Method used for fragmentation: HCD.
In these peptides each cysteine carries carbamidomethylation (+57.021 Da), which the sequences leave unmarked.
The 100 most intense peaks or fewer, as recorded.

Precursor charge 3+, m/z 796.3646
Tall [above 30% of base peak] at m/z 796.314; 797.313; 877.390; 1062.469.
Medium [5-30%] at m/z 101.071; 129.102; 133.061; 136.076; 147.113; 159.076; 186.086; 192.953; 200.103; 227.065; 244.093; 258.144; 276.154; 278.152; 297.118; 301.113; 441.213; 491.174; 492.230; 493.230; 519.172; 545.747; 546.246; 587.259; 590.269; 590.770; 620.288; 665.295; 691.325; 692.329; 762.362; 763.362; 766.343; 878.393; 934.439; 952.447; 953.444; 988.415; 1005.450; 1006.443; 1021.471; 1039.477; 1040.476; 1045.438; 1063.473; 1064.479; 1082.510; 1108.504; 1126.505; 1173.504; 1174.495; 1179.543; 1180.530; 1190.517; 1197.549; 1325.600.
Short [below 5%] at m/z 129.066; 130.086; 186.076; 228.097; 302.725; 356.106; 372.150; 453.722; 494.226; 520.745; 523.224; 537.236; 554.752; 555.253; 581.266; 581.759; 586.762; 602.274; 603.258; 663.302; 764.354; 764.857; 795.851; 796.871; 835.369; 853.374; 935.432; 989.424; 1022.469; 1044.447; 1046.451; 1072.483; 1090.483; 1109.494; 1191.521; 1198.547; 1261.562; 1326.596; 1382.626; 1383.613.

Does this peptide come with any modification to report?
No modifications to list.

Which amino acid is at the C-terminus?
Lysine, written K.

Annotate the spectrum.
y(1) +K	147.113
y(2) +E	276.154
y(4) +SE	492.230
y(5) +Q	620.288
y(6) +A	691.325
y(7) +A	762.362
y(8) +D	877.390
y(9) +Q	1005.450
y(10) +G	1062.469
y(11) +Q	1190.517
y(12) +A	1261.562
y(21) 2+	1072.483
b(2) +DQ	244.093
b(3) +G	301.113
b(6) +NLH	665.295
b(7) +T	766.343
b(8) +S	853.374
b(9) +V	952.447
b(10) +S	1039.477
b(11) +S	1126.505
b(12) +A	1197.549
b(13) +Q	1325.600
b(13) 2+	663.302
b(14) +G	1382.626
y(1)-H2O	129.102
y(1)-NH3	130.086
y(2)-H2O	258.144
y(5)-H2O	602.274
y(5)-NH3	603.258
y(9)-NH3	988.415
y(9)-H2O 2+	494.226
y(10)-H2O	1044.447
y(10)-NH3	1045.438
y(10)-NH3 2+	523.224
y(11)-NH3	1173.504
y(11)-H2O 2+	586.762
y(11)-NH3 2+	587.259
b(2)-NH3	227.065
b(8)-H2O	835.369
b(9)-H2O	934.439
b(10)-H2O	1021.471
b(11)-H2O	1108.504
b(11)-NH3	1109.494
b(11)-H2O 2+	554.752
b(12)-H2O	1179.543
b(12)-NH3	1180.530
b(12)-H2O 2+	590.269
b(12)-NH3 2+	590.770
internal SA	159.076
internal QG	186.086
internal AQ	200.103
internal GQDA	372.150
immonium Q	101.071
y(4) iso1	493.230
b(11)-H2O 2+ iso1	555.253
y(6) iso1	692.329
y(7) iso1	763.362
y(8) iso1	878.393
b(9) iso1	953.444
y(9)-NH3 iso1	989.424
b(10)-H2O iso1	1022.469
b(10) iso1	1040.476
y(10)-NH3 iso1	1046.451
y(10) iso1	1063.473
y(10) iso2	1064.479
y(11) iso1	1191.521
b(12) iso1	1198.547
b(13) iso1	1326.596

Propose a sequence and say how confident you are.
{"DQGNLHTSVSSAQGQDAAQSEEK": "99%"}

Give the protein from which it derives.
Cornulin (CRNN, Q9UBG3), residues 456 to 478.

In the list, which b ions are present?
b2, b3, b6, b7, b8, b9, b10, b11, b12, b13 and b14.

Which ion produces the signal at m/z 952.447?
The signal at m/z 952.447 is annotated b(9): the first 9 residues (DQGNLHTSV), charge 1+.